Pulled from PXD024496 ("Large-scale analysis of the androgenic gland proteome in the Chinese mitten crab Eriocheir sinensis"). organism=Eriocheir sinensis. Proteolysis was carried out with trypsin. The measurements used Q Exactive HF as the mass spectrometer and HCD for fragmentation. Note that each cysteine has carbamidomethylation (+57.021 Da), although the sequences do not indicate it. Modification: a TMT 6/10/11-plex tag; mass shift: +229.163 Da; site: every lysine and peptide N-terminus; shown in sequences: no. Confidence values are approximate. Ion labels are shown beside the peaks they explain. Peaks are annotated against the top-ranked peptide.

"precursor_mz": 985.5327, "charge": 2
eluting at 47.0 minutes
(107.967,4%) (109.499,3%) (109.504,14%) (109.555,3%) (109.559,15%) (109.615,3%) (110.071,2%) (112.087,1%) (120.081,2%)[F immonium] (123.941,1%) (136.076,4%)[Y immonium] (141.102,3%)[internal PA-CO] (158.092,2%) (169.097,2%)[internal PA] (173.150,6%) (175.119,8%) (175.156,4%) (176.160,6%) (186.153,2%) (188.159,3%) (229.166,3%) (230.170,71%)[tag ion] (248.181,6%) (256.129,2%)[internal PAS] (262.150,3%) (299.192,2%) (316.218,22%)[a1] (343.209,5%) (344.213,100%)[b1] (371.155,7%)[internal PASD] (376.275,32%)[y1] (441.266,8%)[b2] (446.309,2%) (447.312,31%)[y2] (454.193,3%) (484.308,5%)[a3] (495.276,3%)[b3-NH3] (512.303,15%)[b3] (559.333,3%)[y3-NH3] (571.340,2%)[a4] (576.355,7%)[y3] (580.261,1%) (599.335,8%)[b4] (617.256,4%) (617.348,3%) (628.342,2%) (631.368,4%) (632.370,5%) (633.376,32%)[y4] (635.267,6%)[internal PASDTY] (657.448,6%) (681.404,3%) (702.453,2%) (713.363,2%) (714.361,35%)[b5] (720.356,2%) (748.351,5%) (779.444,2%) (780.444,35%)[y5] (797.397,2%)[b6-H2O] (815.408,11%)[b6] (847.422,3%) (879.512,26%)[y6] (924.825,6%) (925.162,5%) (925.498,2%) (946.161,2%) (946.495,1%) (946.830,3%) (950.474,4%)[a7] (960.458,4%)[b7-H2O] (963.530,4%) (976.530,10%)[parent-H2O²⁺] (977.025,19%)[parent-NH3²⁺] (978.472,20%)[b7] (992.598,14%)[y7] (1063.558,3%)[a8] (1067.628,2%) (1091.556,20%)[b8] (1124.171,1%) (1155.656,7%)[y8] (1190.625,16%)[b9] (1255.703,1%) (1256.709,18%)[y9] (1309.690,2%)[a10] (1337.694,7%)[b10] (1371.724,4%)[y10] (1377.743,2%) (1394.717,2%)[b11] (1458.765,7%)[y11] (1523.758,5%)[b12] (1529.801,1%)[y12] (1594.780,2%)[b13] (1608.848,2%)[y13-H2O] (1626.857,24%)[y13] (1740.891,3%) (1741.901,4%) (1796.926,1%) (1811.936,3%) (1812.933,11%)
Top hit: NPASDTYIVFGEAK
Match probability: 99%
Runners-up: none in contention
Chemical formula: C84[13C]8H142N18[15N]2O27 | Mass error: -2.7 ppm | Explained intensity: 77% | Cleavages seen: 13 of 13 | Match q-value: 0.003 | Measured neutral mass: 1969.051 Da | Order not fixed by the main ion series: none